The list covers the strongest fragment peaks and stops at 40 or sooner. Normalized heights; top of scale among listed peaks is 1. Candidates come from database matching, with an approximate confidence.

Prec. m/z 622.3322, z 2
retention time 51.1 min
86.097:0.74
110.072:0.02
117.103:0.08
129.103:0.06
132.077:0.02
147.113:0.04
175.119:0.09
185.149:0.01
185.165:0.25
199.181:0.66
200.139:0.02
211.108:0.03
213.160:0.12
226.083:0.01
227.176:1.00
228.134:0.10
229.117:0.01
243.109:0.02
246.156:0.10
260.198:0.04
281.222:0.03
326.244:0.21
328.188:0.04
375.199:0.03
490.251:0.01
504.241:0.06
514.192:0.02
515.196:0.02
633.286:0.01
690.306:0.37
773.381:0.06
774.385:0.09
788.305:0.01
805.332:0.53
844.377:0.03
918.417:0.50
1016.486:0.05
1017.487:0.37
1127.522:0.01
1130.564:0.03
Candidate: LLVIDGEEEAR (prob. 99%)
Modifications: none
Explained intensity: 86%
Backbone bonds with an ion: 10 of 10
Source protein: Ppx/GppA phosphatase (Pden_1303, A1B1L4)
Location: 131-141
Taxon: Paracoccus denitrificans
Neutral mass: 1242.650 Da
Residues the ladder does not order: none
Fragment ions:
86.10 imm. L/I
175.12 y1
185.17 LV-28 internal
199.18 a2
213.16 LV internal
227.18 b2
229.12 ID internal
246.16 y2
326.24 b3
328.19 VID internal
375.20 y3
504.24 y4
633.29 y5
690.31 y6
788.31 y7-17
805.33 y7
918.42 y8
1017.49 y9
1130.56 y10

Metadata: The sample under study is from Paracoccus denitrificans PD1222. The sample: strain: PD1222; material: cells; time: mid-exponential phase; extract: SDS lysate, tryptic peptides (SP3). Protein cleavage by trypsin. Mass spectrometer: Q Exactive.